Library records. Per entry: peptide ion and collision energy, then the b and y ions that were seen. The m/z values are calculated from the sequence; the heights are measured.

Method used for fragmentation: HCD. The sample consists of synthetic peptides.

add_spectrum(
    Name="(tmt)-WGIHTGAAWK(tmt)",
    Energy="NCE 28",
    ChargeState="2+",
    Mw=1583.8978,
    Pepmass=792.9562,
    mz=[1209.64,1169.66,1112.64,1023.56,999.56,952.52,881.48,862.50,824.46,761.45,723.41,704.43,633.39,586.36,585.34,562.36,500.28,473.27,416.25,376.28],
    intensity=[230,400,120,280,789,240,100,729,350,779,559,150,350,999,190,400,80,360,509,559],
    ann=["b9","y9","y8","b8","y7","b7","b6","y6","b5","y5","b4","y4","y3","b3","y9++","y2","y7++","b2","b1","y1"]
)

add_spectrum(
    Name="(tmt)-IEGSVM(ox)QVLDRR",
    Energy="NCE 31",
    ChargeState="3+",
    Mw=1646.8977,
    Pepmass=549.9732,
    mz=[1317.69,862.45,737.40,715.42,616.35,529.32,472.30,331.22,175.12,166.11],
    intensity=[162,27,54,216,108,999,27,54,81,999],
    ann=["b10","b6","b11++","b5","b4","b3","b2","y2","y1","y2++"]
)

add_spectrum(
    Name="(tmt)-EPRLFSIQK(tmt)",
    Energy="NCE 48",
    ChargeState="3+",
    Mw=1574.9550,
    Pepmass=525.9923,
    mz=[1072.64,964.60,959.55,872.52,851.52,704.45,617.42,612.37,609.38,600.85,536.82,504.33,480.28,456.27,436.76,376.28,363.23,359.21,306.69],
    intensity=[10,30,20,20,60,140,110,20,200,40,30,400,90,70,30,460,20,999,280],
    ann=["b7","y6","b6","b5","y5","y4","y3","b3","y8++","b8++","b7++","y2","b6++","b2","b5++","y1","b4++","b1","b3++"]
)